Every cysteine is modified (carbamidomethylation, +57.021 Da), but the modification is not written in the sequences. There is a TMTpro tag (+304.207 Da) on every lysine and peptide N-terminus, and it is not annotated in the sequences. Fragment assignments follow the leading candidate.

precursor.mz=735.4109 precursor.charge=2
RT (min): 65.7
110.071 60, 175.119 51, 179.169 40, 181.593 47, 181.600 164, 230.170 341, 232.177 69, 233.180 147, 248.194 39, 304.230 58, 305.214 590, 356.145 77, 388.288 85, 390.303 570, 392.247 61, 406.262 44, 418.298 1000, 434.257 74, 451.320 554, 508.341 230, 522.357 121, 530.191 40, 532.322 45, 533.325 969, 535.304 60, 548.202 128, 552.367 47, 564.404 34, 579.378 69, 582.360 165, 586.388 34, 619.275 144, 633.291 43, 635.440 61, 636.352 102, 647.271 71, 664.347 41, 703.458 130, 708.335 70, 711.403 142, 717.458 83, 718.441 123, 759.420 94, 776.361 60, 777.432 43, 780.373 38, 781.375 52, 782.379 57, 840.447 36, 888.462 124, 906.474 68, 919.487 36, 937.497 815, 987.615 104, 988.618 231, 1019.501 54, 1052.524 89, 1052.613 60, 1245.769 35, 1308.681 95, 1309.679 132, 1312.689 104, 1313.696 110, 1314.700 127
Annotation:
451.32  y(1)
582.36  y(2)
711.40  y(3)
840.45  y(4)
937.50  y(5)
1052.52  y(6)
418.30  b(1)
533.33  b(2)
759.42  b(4)
888.46  b(5)
1019.50  b(6)
919.49  y(5)-18
390.30  a(1)
356.15  int PEE
305.21  whole tag
Candidate sequences:
1. LDPEEMK	99%
Modifications: only the fixed ones | Theoretical neutral mass: 1468.8093 Da | Error: -1.4 ppm | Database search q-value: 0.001 | Protein match: Mitochondrial import receptor subunit TOM5 homolog (Tomm5, B1AXP6) | Residues: 11-17 | Measured neutral mass: 1468.807 Da | Residues the ladder does not order: none

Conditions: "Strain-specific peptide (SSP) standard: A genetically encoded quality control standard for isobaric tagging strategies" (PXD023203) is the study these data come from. Sample source (organism): Mus musculus. A TMTpro 16-plex reference sample built from liver proteomes of eight genetically divergent mouse strains serves as a standard to measure reporter-ion interference, using peptides carrying strain-specific missense variants. The same mixed standard was injected in triplicate with three acquisition methods (high-resolution MS2, SPS-MS3, real-time-search MS3), each with and without FAIMS ion mobility. Mouse liver proteins digested with trypsin, peptides labelled with TMTpro 16-plex, pooled 1:1 across channels, C18 SPE; Orbitrap Eclipse LC-MS with hrMS2, SPS-MS3 or RTS-MS3 acquisition, with or without FAIMS. The proteins were cleaved with trypsin. Which instrument and fragmentation? Orbitrap Eclipse and HCD.